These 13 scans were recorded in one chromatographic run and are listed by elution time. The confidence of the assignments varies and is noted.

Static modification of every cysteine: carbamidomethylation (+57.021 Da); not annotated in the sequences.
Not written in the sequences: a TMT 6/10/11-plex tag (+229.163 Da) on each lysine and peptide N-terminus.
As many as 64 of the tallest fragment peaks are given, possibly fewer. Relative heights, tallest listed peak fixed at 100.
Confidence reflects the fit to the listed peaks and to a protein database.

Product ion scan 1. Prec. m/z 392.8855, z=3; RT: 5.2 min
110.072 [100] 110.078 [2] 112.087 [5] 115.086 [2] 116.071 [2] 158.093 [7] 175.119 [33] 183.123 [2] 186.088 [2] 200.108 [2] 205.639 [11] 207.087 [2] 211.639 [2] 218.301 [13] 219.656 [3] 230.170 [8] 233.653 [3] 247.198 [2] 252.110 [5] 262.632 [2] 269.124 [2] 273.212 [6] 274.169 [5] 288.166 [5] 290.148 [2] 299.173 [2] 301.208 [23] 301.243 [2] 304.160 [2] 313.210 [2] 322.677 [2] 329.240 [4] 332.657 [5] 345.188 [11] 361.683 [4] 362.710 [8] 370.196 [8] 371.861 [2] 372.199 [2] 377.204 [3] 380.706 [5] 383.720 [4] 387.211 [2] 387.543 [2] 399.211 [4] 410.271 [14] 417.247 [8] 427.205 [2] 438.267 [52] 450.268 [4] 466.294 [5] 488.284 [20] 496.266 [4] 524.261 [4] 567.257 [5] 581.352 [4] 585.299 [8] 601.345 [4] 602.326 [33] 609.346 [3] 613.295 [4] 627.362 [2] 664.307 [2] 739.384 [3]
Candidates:
1. AHHNALER (very strong)
Monoisotopic mass: 1175.6362 Da
Peak annotations: 110.072 -> immonium H, 112.087 -> immonium R-17, 158.093 -> y1-17, 175.119 -> y1, 186.088 -> int NA, 230.170 -> intact tag, 252.110 -> int HN, 273.212 -> a1, 288.166 -> b3^2, 299.173 -> int NAL, 301.208 -> b1, 304.160 -> y2, 345.188 -> b4^2, 361.683 -> y6-17^2, 370.196 -> y6^2, 380.706 -> b5^2, 387.211 -> p-17^3, 387.543 -> p-17^3 iso1, 410.271 -> a2, 417.247 -> y3, 438.267 -> b2, 488.284 -> y4, 585.299 -> y5-17, 602.326 -> y5, 739.384 -> y6

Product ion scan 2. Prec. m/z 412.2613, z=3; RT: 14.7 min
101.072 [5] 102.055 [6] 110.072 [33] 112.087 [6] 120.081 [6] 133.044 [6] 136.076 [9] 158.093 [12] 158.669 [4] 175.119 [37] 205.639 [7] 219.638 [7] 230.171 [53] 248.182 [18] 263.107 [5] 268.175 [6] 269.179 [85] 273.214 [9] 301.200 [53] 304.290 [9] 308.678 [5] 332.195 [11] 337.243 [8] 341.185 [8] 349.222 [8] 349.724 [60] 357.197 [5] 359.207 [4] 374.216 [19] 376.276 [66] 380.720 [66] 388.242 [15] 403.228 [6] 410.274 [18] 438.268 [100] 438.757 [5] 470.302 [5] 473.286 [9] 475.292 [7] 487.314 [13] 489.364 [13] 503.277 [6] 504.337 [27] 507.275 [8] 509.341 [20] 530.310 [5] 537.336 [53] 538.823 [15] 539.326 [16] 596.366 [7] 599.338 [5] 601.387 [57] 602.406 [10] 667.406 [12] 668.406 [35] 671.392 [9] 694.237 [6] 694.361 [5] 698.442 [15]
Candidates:
1. AHVPPQK (very strong)
Monoisotopic mass: 1233.7599 Da
Peak annotations: 101.072 -> immonium Q, 110.072 -> immonium H, 219.638 -> b2^2, 230.171 -> intact tag, 273.214 -> a1, 301.200 -> y3^2, 349.724 -> y4^2, 376.276 -> y1, 410.274 -> a2, 438.268 -> b2, 487.314 -> y2-17, 504.337 -> y2, 509.341 -> a3, 537.336 -> b3, 601.387 -> y3, 698.442 -> y4

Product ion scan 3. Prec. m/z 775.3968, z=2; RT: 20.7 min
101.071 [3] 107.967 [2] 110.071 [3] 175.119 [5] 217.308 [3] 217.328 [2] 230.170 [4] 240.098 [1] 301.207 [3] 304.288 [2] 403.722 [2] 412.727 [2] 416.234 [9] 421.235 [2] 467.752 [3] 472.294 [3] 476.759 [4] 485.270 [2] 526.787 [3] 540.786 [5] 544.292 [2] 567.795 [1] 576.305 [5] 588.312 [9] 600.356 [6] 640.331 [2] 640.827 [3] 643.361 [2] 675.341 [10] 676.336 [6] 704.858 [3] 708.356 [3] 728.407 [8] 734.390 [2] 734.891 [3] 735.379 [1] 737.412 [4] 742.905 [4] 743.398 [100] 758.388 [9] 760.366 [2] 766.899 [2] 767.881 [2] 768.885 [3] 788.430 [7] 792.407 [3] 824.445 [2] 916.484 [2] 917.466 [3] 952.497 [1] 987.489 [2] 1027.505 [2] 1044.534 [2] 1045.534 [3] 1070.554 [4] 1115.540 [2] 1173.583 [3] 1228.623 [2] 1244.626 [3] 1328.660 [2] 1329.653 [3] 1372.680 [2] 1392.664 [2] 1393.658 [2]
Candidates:
1. ADQVDTQQLM(ox)R (strong)
Monoisotopic mass: 1548.7769 Da
Peak annotations: 101.071 -> immonium Q, 175.119 -> y1, 230.170 -> intact tag, 301.207 -> b1, 416.234 -> b2, 544.292 -> b3, 643.361 -> b4, 728.407 -> y6-64, 743.398 -> p-64^2, 758.388 -> b5, 792.407 -> y6, 987.489 -> b7, 1070.554 -> y9-64

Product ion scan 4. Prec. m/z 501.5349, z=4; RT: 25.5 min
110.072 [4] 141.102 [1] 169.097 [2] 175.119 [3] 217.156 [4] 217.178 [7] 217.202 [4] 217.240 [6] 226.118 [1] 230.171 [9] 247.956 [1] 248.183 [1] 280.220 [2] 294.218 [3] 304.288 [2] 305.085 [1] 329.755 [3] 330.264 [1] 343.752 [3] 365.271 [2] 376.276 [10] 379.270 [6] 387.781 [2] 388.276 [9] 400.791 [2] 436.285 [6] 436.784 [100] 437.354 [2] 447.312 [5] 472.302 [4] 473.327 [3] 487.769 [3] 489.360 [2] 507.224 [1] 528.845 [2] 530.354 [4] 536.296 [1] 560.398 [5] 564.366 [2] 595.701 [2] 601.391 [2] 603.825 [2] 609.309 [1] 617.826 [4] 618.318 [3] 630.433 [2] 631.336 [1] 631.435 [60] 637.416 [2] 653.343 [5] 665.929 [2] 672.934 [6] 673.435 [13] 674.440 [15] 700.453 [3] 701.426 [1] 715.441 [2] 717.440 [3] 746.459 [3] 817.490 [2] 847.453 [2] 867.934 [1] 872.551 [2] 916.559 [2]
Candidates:
1. YRPEAQPYAPAGPK (strong)
Monoisotopic mass: 2002.1042 Da
Peak annotations: 230.171 -> intact tag, 376.276 -> y1, 473.327 -> y2, 487.769 -> b6^2, 530.354 -> y3, 536.296 -> b7^2, 601.391 -> y4, 609.309 -> b8-17^2, 617.826 -> b8^2, 653.343 -> b9^2

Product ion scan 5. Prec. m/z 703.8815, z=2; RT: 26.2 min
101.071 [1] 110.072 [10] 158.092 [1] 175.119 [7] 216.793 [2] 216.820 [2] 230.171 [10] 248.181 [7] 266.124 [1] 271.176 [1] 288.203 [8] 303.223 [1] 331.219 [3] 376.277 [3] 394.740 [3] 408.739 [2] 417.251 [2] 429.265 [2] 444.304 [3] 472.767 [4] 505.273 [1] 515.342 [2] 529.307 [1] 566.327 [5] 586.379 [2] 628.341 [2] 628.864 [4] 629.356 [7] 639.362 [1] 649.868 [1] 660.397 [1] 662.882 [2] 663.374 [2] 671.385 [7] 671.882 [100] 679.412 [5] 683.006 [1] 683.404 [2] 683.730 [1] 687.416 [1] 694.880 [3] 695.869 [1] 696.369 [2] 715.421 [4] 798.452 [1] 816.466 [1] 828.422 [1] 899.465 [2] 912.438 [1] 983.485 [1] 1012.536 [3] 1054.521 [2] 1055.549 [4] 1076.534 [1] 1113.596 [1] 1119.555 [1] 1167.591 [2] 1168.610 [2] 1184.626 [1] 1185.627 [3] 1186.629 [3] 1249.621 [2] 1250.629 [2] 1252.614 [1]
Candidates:
1. TLAAEM(ox)QELR (strong)
Monoisotopic mass: 1405.7438 Da
Peak annotations: 101.071 -> immonium Q, 158.092 -> y1-17, 175.119 -> y1, 230.171 -> intact tag, 271.176 -> y2-17, 288.203 -> y2, 303.223 -> a1, 331.219 -> b1, 417.251 -> y3, 444.304 -> b2, 515.342 -> b3, 586.379 -> b4, 628.341 -> y5-64, 671.882 -> p-64^2, 694.880 -> p-18^2, 715.421 -> b5, 828.422 -> y7-64, 899.465 -> y8-64, 1076.534 -> y9, 1119.555 -> b8

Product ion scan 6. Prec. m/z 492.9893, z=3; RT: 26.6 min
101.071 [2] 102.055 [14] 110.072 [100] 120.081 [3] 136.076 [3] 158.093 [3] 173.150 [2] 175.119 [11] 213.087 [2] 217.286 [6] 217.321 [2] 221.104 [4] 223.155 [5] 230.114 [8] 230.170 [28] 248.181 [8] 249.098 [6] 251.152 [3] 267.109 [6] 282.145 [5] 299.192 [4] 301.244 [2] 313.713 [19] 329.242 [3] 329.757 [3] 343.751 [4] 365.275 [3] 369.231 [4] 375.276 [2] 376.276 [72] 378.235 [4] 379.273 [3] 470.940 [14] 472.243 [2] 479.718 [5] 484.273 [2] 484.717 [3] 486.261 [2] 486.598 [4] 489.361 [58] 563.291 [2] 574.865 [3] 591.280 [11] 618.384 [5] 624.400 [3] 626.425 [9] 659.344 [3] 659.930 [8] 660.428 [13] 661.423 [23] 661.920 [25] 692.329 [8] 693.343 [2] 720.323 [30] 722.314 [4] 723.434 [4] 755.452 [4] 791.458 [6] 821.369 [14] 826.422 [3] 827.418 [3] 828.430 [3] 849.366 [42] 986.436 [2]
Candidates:
1. VKPGNFK (moderate)
Peak annotations: 120.081 -> immonium F, 230.170 -> intact tag, 301.244 -> a1, 329.242 -> b1, 343.751 -> b2^2, 376.276 -> y1, 574.865 -> y6^2, 791.458 -> y5

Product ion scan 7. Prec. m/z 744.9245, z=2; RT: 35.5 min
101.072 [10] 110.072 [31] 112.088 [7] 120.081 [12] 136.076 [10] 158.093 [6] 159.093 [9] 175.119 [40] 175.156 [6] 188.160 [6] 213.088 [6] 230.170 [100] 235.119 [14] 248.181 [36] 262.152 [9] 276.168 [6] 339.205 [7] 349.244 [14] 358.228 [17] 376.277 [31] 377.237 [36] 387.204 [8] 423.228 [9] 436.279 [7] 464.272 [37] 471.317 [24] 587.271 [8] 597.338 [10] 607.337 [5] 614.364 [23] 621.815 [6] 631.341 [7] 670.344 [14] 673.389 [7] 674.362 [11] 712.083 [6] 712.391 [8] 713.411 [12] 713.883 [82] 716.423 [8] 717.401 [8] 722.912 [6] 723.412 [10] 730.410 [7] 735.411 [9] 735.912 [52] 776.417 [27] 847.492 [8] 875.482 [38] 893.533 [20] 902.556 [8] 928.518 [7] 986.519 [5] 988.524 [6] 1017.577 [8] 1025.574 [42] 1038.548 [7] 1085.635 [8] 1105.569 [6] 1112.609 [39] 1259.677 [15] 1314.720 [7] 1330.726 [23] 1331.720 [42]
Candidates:
1. FSPSQVPIQTR (very strong)
Monoisotopic mass: 1487.8299 Da
Peak annotations: 101.072 -> immonium Q, 112.088 -> immonium R-17, 120.081 -> immonium F, 158.093 -> y1-17, 175.119 -> y1, 230.170 -> intact tag, 276.168 -> y2, 339.205 -> int PIQ, 349.244 -> a1, 377.237 -> b1, 387.204 -> y3-17, 436.279 -> a2, 464.272 -> b2, 597.338 -> y5-17, 614.364 -> y5, 735.912 -> p-18^2, 776.417 -> b5, 847.492 -> a6, 875.482 -> b6, 928.518 -> y8, 1025.574 -> y9, 1085.635 -> b8, 1112.609 -> y10, 1314.720 -> b10

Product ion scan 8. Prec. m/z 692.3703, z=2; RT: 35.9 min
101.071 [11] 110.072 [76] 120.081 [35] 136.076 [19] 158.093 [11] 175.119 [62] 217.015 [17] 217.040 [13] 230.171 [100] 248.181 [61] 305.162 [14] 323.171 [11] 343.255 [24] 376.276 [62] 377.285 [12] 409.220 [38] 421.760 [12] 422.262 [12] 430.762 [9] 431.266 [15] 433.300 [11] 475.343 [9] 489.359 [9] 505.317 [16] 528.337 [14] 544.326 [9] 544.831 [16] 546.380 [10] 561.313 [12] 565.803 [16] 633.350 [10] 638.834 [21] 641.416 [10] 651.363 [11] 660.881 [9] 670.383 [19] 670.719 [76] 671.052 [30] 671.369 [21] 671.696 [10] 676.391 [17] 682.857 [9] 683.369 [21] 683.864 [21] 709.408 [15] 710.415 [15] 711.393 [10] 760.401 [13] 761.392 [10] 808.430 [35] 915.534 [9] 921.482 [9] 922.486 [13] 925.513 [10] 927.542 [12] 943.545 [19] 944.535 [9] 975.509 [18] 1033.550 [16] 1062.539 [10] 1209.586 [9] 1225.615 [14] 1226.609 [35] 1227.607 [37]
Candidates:
1. SESVETSLFR (moderate)
Peak annotations: 120.081 -> immonium F, 158.093 -> y1-17, 175.119 -> y1, 230.171 -> intact tag, 305.162 -> y2-17, 683.369 -> p-18^2, 683.864 -> p-17^2, 761.392 -> b5, 921.482 -> y8-17, 1062.539 -> b8

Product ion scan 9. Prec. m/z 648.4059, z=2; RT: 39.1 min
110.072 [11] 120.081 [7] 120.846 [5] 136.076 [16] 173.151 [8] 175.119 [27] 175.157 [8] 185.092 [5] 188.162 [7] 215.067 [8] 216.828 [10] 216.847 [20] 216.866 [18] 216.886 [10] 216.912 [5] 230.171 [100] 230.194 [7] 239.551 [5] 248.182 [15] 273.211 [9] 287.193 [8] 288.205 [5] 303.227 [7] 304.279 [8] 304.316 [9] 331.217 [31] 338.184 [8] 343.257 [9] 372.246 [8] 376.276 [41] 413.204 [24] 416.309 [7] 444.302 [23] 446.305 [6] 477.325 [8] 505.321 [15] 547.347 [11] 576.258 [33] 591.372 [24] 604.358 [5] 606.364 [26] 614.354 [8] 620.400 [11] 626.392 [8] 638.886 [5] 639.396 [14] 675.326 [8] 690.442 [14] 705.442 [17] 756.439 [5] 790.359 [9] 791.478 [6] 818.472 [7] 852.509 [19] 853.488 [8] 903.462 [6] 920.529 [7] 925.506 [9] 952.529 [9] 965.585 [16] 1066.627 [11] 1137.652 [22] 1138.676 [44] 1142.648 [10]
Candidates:
1. TLFVTEK (very strong)
Monoisotopic mass: 1294.7902 Da
Peak annotations: 120.081 -> immonium F, 230.171 -> intact tag, 303.227 -> a1, 331.217 -> b1, 376.276 -> y1, 416.309 -> a2, 444.302 -> b2, 505.321 -> y2, 591.372 -> b3, 606.364 -> y3, 639.396 -> p-18^2, 690.442 -> b4, 705.442 -> y4, 791.478 -> b5, 852.509 -> y5, 920.529 -> b6, 965.585 -> y6

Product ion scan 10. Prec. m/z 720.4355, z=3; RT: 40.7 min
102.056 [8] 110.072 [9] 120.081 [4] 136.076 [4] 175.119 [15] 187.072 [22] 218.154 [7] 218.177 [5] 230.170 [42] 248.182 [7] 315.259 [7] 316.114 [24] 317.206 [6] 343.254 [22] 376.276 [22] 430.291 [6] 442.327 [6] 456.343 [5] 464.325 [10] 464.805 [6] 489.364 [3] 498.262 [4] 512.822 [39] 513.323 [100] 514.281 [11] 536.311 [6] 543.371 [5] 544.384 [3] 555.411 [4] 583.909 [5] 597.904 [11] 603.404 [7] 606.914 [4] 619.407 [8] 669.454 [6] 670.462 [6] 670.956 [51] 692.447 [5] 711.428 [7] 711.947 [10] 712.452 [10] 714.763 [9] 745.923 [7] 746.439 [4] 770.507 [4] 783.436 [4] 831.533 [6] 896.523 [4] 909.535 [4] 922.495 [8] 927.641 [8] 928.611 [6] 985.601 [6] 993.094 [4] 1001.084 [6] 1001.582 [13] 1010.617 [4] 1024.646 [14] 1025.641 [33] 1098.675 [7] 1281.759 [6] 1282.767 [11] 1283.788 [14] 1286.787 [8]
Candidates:
1. IVLNPNKPVVEWHR (very strong)
Monoisotopic mass: 2158.2781 Da
Peak annotations: 102.056 -> immonium E, 110.072 -> immonium H, 175.119 -> y1, 230.170 -> intact tag, 315.259 -> a1, 343.254 -> b1, 442.327 -> b2, 498.262 -> y3, 555.411 -> b3, 619.407 -> b7^2, 669.454 -> b4, 714.763 -> p-17^3, 745.923 -> y10^2, 831.533 -> b11^2, 922.495 -> y7, 993.094 -> b13^2

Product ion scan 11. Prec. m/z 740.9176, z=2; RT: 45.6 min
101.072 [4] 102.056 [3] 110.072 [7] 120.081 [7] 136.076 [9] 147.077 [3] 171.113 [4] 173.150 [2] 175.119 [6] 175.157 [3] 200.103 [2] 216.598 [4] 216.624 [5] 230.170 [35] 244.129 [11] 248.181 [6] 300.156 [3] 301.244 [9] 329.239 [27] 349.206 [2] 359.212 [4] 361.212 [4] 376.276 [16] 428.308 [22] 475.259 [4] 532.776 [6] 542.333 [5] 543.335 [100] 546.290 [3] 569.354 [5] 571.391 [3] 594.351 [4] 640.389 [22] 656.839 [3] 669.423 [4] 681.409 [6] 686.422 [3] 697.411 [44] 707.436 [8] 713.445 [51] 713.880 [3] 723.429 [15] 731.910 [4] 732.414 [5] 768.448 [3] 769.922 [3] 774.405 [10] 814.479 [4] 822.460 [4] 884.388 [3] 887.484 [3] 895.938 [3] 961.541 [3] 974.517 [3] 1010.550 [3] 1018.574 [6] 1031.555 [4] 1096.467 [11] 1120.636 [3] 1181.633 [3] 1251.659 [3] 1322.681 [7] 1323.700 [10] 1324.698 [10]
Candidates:
1. MNALDLSMK (strong)
Monoisotopic mass: 1479.8195 Da
Peak annotations: 230.170 -> intact tag, 361.212 -> b1, 376.276 -> y1, 475.259 -> b2, 546.290 -> b3, 594.351 -> y3, 707.436 -> y4, 731.910 -> p-18^2, 732.414 -> p-17^2, 774.405 -> b5, 822.460 -> y5, 887.484 -> b6, 974.517 -> b7, 1120.636 -> y8

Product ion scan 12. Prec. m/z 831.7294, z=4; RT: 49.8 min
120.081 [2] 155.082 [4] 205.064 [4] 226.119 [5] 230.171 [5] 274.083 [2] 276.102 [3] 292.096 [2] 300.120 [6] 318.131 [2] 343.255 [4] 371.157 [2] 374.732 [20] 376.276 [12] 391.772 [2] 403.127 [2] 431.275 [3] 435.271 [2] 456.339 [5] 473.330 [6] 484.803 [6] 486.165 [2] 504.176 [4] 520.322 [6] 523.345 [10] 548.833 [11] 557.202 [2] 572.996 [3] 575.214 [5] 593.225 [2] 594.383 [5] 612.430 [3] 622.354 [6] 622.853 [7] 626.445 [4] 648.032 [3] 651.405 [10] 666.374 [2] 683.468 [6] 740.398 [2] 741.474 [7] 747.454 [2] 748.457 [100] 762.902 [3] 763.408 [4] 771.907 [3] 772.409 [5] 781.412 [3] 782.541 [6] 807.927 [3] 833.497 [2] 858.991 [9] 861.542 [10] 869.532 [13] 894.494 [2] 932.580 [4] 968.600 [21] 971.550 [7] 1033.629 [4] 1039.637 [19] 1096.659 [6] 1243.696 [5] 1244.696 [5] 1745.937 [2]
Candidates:
1. GVLIAVLDTGVDPGAPGMQVTTDGKPK (strong)
Monoisotopic mass: 3322.8779 Da
Peak annotations: 230.171 -> intact tag, 376.276 -> y1, 435.271 -> y8^3, 473.330 -> y2, 572.996 -> y12^3, 612.430 -> b4, 648.032 -> y15^3, 683.468 -> b5, 782.541 -> b6, 858.991 -> y12^2, 971.550 -> y15^2

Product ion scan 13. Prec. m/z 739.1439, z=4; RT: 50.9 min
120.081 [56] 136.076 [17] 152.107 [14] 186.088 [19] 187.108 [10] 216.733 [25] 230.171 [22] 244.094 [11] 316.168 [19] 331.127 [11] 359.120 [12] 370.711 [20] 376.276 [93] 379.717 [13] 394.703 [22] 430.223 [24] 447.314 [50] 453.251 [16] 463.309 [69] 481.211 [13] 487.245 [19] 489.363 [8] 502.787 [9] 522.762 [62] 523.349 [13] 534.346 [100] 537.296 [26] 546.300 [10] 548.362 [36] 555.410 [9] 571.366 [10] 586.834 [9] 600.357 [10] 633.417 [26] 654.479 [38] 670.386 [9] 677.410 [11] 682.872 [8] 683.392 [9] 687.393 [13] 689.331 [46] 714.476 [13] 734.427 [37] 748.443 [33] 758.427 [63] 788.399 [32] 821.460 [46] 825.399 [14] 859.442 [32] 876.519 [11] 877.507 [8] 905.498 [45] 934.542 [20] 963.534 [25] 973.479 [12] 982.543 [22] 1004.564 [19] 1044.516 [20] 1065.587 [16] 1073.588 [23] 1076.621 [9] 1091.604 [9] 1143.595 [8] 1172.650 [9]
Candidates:
1. EIQSAFVSVLSENDELSQDVASK (very strong)
Monoisotopic mass: 2952.5334 Da
Peak annotations: 120.081 -> immonium F, 230.171 -> intact tag, 331.127 -> int SEN, 359.120 -> int END, 376.276 -> y1, 463.309 -> y2, 534.346 -> y3, 600.357 -> b3, 633.417 -> y4, 687.393 -> b4, 748.443 -> y5, 758.427 -> b5, 877.507 -> a6, 905.498 -> b6, 963.534 -> y7, 1004.564 -> b7, 1073.588 -> b8-18, 1076.621 -> y8, 1091.604 -> b8, 1172.650 -> b9-18
Looks chimeric with: AEGSDVANAVLDGADCIMLSGETAK (4+, m/z 738.88): 447.314 -> y2, 548.362 -> y3, 677.410 -> y4, 689.331 -> b5, 734.427 -> y5, 788.399 -> b6, 821.460 -> y6, 859.442 -> b7, 934.542 -> y7, 973.479 -> b8, 1044.516 -> b9, 1065.587 -> y8, 1143.595 -> b10

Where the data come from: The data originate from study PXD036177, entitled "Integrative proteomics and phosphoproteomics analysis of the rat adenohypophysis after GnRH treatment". Organism(s): Rattus norvegicus. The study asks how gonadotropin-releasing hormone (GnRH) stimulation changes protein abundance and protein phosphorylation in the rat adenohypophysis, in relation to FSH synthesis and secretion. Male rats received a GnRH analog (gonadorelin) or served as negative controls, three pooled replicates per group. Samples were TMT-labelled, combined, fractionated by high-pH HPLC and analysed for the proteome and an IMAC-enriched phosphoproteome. Experimental condition: material: adenohypophysis; multiplexed conditions: negative control and GnRH (gonadorelin) treated. Enzyme: trypsin. For these measurements the instrument was Q Exactive HF and fragmentation was done by HCD.